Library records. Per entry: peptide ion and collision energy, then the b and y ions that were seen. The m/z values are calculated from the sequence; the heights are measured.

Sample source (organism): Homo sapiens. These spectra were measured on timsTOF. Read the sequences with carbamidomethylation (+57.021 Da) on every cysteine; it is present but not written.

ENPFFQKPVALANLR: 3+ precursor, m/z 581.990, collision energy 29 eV
402.246	44	y3
427.266	63	y8^2
473.283	66	y4
491.314	57	y9^2
555.343	49	y10^2
586.367	61	y5
628.877	52	y11^2
657.404	27	y6
702.411	27	y12^2
750.938	100	y13^2
756.473	29	y7
853.525	41	y8
981.620	35	y9
1109.679	26	y10
1158.594	17	b10

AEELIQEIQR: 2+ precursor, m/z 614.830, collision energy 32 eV
201.087	23	b2
303.178	8	y2
330.130	100	b3
416.262	13	y3
443.214	36	b4
545.304	56	y4
556.298	17	b5
673.363	57	y5
684.356	14	b6
786.447	70	y6
813.399	14	b7
899.531	17	y7
926.483	15	b8
1028.573	27	y8

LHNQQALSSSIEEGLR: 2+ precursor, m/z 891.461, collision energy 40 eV
251.150	53	b2
365.193	38	b3
474.267	17	y4
493.252	40	b4
603.310	30	y5
621.310	16	b5
692.347	22	b6
716.394	36	y6
803.426	36	y7
805.432	22	b7
890.458	50	y8
892.464	100	b8
977.490	22	y9
979.496	36	b9
1066.528	65	b10
1090.574	19	y10
1161.611	35	y11
1289.670	22	y12
1308.654	30	b12
1417.728	21	y13
1531.771	16	y14

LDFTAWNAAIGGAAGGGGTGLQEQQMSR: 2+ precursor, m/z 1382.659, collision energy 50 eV
548.271	68	b5
649.309	100	y5
778.351	60	y6
848.394	47	b7
990.468	46	b9
1103.552	93	b10
1160.573	54	b11
1177.563	26	y10
1405.649	58	y14

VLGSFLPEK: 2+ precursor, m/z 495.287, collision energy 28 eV
373.208	33	y3
486.292	45	y4
633.361	28	y5
720.393	54	y6
777.414	56	y7
890.498	100	y8

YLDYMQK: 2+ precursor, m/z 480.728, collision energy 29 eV
275.171	22	y2
277.155	17	b2
392.182	24	b3
406.212	32	y3
555.245	10	b4
569.275	50	y4
684.302	85	y5
686.285	22	b5
797.386	100	y6
814.344	8	b6

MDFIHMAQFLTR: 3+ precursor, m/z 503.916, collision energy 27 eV
276.167	37	y2
389.251	44	y3
502.261	100	y8^2
536.319	42	y4
632.337	84	y10^2
644.286	56	b5
664.378	30	y5
689.850	100	y11^2
735.415	44	y6
775.327	42	b6
866.455	49	y7
1003.514	68	y8
1116.598	29	y9

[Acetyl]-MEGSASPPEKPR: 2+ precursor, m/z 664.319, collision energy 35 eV
272.172	24	y2
303.101	26	b2
360.122	26	b3
400.267	8	y3
447.154	35	b4
518.192	23	b5
529.309	25	y4
605.224	22	b6
626.362	41	y5
723.415	100	y6
810.447	24	y7
881.484	18	y8
968.516	34	y9
1025.537	9	y10
1154.580	16	y11

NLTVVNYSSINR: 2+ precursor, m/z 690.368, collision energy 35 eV
228.134	29	b2
329.182	10	b3
428.250	16	b4
489.278	19	y4
527.319	18	b5
576.310	30	y5
739.373	32	y6
804.425	10	b7
853.416	65	y7
952.485	100	y8
978.489	10	b9
1051.553	10	y9
1152.601	6	y10

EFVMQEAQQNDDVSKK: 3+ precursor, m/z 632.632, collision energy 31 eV
362.240	52	y3
507.227	32	b4
566.783	100	y10^2
631.305	65	y11^2
695.334	58	y12^2
760.854	32	y13^2
805.405	72	y7
810.388	36	y14^2
835.365	56	b7
883.923	40	y15^2
1132.559	64	y10

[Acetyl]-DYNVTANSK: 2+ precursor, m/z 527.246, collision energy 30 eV
234.145	16	y2
321.108	46	b2
348.188	47	y3
419.225	29	y4
435.151	26	b3
520.273	65	y5
534.219	18	b4
619.341	59	y6
706.304	16	b6
733.384	100	y7
896.447	15	y8